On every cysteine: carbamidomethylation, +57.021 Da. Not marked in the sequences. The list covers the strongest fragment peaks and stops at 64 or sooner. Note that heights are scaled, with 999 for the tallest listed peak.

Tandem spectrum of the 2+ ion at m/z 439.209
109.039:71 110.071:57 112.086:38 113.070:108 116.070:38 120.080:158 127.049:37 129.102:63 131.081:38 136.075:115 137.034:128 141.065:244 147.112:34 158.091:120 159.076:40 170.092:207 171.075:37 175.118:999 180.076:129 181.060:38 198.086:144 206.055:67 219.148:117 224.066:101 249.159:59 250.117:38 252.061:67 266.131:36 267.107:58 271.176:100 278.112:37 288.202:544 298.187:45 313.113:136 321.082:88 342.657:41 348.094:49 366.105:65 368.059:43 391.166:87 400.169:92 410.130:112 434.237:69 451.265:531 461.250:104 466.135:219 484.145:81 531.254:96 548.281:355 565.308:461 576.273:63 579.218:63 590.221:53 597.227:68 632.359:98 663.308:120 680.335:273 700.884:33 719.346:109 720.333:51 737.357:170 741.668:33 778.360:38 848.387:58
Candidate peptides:
1. GT[-18.0106]GDNYIR: strong, 90%
Explained intensity: 66%; Bond coverage: 6 of 7; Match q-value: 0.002; Species: Flavobacterium johnsoniae; Measured neutral mass: 876.403 Da; Order taken from the database: G1-T2
Ions assigned:
imm R-NH3	112.09
a2	113.07
imm Y	136.08
b2	141.07
y1-NH3	158.09
a3	170.09
y1	175.12
b3-H2O	180.08
b3	198.09
internal-NY-CO	250.12
y2-NH3	271.18
internal-NY	278.11
y2	288.20
b4	313.11
b5-NH3	410.13
y3-NH3	434.24
y3	451.27
y4-NH3	548.28
y4	565.31
b6	590.22
y5-NH3	663.31
y5	680.34
y6-H2O	719.35
y6-NH3	720.33
y6	737.36

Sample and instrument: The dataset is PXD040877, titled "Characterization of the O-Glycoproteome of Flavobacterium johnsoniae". The biological source of the sample is Flavobacterium johnsoniae UW101. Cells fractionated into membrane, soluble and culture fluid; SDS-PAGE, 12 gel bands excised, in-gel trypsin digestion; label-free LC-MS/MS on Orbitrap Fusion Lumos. Conditions of this sample: strain: UW101; material: soluble fraction; extract: SDS-PAGE gel bands, trypsin digest. Protease for the digest: trypsin. Mass spectrometer: Orbitrap Fusion Lumos.